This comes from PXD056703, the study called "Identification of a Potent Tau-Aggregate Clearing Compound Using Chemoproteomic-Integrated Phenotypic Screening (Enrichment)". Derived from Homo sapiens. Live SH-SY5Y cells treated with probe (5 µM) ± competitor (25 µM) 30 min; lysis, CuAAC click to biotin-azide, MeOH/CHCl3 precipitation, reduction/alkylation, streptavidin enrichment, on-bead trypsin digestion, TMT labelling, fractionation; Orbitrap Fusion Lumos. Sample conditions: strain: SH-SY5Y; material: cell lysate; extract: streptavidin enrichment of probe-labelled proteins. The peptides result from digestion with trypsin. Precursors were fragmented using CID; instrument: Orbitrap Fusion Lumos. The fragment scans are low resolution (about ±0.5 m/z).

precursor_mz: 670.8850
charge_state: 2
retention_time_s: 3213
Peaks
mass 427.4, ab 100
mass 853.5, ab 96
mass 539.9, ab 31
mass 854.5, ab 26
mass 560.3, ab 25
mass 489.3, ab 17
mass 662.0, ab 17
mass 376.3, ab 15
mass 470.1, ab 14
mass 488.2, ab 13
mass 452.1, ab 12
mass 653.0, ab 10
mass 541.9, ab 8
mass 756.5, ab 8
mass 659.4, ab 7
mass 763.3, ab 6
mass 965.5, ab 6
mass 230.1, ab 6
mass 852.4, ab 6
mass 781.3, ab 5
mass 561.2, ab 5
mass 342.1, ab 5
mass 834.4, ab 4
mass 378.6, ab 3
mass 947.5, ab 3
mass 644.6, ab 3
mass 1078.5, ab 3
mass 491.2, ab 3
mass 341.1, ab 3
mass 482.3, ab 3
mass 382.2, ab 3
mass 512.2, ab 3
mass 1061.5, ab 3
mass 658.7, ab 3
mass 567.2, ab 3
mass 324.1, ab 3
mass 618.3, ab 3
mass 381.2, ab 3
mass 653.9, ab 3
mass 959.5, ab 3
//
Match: EETQPPVALK(+229.16) (confidence 99%)
PTMs: a TMT 6/10/11-plex tag on K10
Molecular formula: C57[13C]4H102N13[15N]O19
Mass error: +0.3 ppm
Explained intensity: 80%
Bond coverage: 8 of 9
Species: Homo sapiens
Measured neutral mass: 1339.755 Da
Residues the ladder does not order: none
Ion assignments:
376.3  y_1 +K(+229.16)
489.3  y_2 +L
560.3  y_3 +A
659.4  y_4 +V
756.5  y_5 +P
378.6  y_5^2
853.5  y_6 +P
427.4  y_6^2
491.2  y_7^2 +Q
541.9  y_8^2 +T
488.2  b_4
781.3  b_7 +PPV
852.4  b_8 +A
965.5  b_9 +L
342.1  b_3-H2O
470.1  b_4-H2O
567.2  b_5-H2O
763.3  b_7-H2O
834.4  b_8-H2O
947.5  b_9-H2O
662.0  precursor-H2O^2
561.2  y_3 13C
854.5  y_6 13C